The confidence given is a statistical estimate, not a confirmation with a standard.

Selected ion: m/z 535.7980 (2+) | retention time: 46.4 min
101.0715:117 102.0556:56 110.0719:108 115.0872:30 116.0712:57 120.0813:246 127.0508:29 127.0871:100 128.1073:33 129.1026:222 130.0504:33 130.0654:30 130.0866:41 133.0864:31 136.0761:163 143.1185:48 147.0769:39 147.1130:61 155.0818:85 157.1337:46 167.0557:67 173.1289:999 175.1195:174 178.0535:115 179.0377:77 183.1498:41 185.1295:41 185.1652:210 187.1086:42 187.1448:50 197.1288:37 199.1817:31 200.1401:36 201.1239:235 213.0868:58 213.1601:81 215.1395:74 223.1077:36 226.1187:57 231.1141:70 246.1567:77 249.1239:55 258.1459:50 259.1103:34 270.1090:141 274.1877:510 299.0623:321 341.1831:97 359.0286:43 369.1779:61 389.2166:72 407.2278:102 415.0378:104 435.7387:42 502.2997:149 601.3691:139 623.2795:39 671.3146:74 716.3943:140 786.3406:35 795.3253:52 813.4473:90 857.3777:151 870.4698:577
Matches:
#1 TVGPDVIDVR (99%)
Modified residues: none; Calculated monoisotopic mass: 1069.5768 Da; Precursor error: +4.4 ppm; Matched intensity: 55%; Bond coverage: 8 of 9; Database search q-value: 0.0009; Precursor neutral mass: 1069.581 Da; Specificity: one end was not made by the enzyme
Fragment assignments:
127.0871 GP-28 internal
155.0818 GP internal
173.1289 a2
175.1195 y1
185.1652 VI-28 internal
201.1239 b2
213.0868 PD internal
213.1601 VI internal
258.1459 b3
270.1090 GPD internal
274.1877 y2
369.1779 VGPD internal
389.2166 y3
407.2278 y7(2+)
435.7387 y8(2+)
502.2997 y4
601.3691 y5
716.3943 y6
813.4473 y7
870.4698 y8

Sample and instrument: The protease used was trypsin. How were the spectra acquired? On Q Exactive, using HCD.